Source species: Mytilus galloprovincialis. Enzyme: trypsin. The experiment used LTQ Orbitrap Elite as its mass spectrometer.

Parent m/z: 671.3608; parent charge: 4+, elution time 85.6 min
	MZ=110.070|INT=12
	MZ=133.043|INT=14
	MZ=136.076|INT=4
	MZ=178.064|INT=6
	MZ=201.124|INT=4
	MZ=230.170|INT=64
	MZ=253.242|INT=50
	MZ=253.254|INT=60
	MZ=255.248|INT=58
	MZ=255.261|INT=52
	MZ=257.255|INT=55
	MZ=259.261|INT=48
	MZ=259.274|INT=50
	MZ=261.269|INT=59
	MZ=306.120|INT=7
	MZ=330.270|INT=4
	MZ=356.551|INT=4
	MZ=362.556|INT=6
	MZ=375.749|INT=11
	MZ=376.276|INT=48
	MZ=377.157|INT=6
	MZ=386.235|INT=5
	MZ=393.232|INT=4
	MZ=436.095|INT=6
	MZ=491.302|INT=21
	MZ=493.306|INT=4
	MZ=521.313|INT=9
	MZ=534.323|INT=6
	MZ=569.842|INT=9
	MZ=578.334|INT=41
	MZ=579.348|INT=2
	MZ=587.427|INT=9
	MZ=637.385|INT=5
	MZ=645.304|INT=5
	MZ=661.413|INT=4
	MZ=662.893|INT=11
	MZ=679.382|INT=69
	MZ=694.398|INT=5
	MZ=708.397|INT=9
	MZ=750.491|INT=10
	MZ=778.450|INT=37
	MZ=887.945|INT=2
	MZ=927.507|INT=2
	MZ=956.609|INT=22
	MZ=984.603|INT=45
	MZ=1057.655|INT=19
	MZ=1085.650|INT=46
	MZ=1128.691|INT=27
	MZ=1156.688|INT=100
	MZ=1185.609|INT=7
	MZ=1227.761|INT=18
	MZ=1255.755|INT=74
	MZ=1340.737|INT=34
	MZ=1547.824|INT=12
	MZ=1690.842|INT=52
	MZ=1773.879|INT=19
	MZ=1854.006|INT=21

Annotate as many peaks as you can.
b6 1156.688, b7 1255.755, y4 679.382, cleaved tag 230.170, b10 1690.842, y1 376.276, b5 1085.650, b4 984.603, y3 578.334, y5 778.450, a6 1128.691, a4 956.609, y2 491.302, a5 1057.655, b11-H2O 1773.879, a7 1227.761, Imm-C(cam) 133.043, Imm-H 110.070, b2++ 375.749, b2 750.491, b6-H2O++ 569.842, b1 587.427, b8++ 708.397, b5+++ 362.556, b5-H2O++ 534.323, internal-C(cam)C(cam)D 436.095, b6+++ 386.235, internal-VT 201.124, Imm-Y 136.076

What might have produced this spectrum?
(tmt)-K(tmt)YPHTAVC(cam)C(cam)DTIVTSDK(tmt)
Match probability: 99%